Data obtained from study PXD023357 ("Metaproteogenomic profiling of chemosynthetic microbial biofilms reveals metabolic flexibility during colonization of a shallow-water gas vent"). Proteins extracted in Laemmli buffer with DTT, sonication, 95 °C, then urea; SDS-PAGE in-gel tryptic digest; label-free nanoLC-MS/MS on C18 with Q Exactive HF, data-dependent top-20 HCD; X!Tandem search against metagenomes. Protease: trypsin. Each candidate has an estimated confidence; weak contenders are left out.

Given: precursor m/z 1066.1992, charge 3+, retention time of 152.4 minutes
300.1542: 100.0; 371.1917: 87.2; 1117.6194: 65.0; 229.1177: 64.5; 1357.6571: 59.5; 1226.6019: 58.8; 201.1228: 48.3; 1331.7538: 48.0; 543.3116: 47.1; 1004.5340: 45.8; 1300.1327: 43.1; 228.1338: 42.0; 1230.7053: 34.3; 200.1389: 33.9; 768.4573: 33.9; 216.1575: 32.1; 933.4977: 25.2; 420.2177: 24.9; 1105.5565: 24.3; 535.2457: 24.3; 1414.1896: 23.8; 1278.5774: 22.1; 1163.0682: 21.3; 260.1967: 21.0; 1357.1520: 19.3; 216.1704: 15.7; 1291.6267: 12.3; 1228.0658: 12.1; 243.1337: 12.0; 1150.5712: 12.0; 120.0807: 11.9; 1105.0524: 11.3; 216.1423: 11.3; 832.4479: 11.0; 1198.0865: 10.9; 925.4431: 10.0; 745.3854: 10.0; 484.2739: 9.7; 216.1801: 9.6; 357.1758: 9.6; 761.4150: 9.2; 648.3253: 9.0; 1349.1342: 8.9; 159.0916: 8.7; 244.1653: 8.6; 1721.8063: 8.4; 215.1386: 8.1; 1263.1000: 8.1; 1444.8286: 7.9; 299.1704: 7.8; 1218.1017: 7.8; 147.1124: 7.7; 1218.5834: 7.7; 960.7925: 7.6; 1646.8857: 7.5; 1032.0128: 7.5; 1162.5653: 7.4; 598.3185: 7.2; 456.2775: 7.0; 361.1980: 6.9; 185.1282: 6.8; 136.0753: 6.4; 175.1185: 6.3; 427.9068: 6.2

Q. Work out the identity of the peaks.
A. {"147.1124": "y1 +K", "260.1967": "y2 +I", "543.3116": "y5 +PAD", "768.4573": "y7 +PK", "925.4431": "y16(2+)", "1105.0524": "y19(2+) +FVL", "1162.5653": "y20(2+) +D", "1198.0865": "y21(2+) +A", "1226.6019": "y22(2+) +G", "1300.1327": "y23(2+) +F", "1357.1520": "y24(2+) +N", "229.1177": "b2 +DL", "300.1542": "b3 +A", "371.1917": "b4 +A", "484.2739": "b5 +L", "598.3185": "b6 +N", "745.3854": "b7 +F", "1291.6267": "y23-NH3(2+)", "201.1228": "a2", "456.2775": "a5", "185.1282": "internal LA", "200.1389": "internal LN-CO", "228.1338": "internal LN", "299.1704": "internal ALN", "120.0807": "imm(F)", "136.0753": "imm(Y)", "1105.5565": "y19(2+) M+1", "1357.6571": "y24(2+) M+1"}

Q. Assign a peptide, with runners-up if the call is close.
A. DLAALNFGADFVLQSFC[+57.0215]HTSAYPKPADIK (almost certain)

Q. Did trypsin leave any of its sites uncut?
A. No missed cleavages.